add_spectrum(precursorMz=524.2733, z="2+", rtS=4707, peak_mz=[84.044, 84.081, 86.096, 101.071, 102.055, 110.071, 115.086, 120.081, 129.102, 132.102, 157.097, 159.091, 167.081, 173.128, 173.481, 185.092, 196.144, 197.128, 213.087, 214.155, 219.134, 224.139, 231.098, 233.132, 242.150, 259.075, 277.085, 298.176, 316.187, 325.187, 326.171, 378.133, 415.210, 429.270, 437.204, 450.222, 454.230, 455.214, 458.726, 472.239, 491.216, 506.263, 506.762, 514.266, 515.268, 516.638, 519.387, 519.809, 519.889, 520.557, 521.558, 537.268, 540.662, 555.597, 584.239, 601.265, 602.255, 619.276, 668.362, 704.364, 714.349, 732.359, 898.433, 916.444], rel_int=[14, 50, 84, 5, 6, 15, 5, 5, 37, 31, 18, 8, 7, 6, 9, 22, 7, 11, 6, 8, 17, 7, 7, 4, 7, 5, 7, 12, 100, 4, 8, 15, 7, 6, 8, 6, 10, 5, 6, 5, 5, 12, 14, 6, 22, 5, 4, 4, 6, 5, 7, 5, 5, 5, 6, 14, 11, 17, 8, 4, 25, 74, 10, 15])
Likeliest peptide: QLTEM[Oxidation]LPSI
Conf.: confident
PTMs: oxidation on M5
Elemental formula: C45H78N10O16S
Intensity explained: 69%
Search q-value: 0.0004
From protein: Transcription factor BTF3 (BTF3, P20290)
Location: 142-150
Neutral mass: 1046.532 Da
Stretches of unproven order: Q1-L2, T3-E4
Assigned peaks: 84.044 imm(E-H2O); 86.096 imm(L/I); 101.071 a1; 102.055 imm(E); 132.102 y1; 157.097 PS-CO internal; 167.081 PS-H2O internal; 185.092 PS internal; 213.087 TE-H2O internal; 214.155 a2; 219.134 y2; 224.139 b2-H2O; 231.098 TE internal; 242.150 b2; 259.075 EM[Oxidation]-H2O internal; 277.085 EM[Oxidation] internal; 298.176 y3-H2O; 316.187 y3; 325.187 b3-H2O; 326.171 b3-NH3; 378.133 TEM[Oxidation] internal; 429.270 y4; 454.230 b4-H2O; 455.214 b4-NH3; 472.239 b4; 491.216 LTEM[Oxidation] internal; 515.268 prec-H2O^2+; 601.265 b5-H2O; 619.276 b5; 668.362 b6-CH4SO; 704.364 a6; 714.349 b6-H2O; 732.359 b6; 898.433 b8-H2O; 916.444 b8

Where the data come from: Sample source (organism): Homo sapiens. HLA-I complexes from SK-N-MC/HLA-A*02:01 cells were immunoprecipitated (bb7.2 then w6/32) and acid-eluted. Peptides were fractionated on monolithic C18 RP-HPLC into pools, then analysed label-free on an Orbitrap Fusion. Sample conditions: run type: fraction series; strain: SK-N-MC expressing HLA-A*02:01; material: cells; health: Ewing sarcoma; treatment: interferon gamma; dose: 100 IU/mL; time: 24 h; extract: HLA class I peptides (bb7.2 immunoprecipitation); fraction: 6. Prep note: protease digestion skipped. Mass spectrometer Orbitrap Fusion, fragmentation HCD.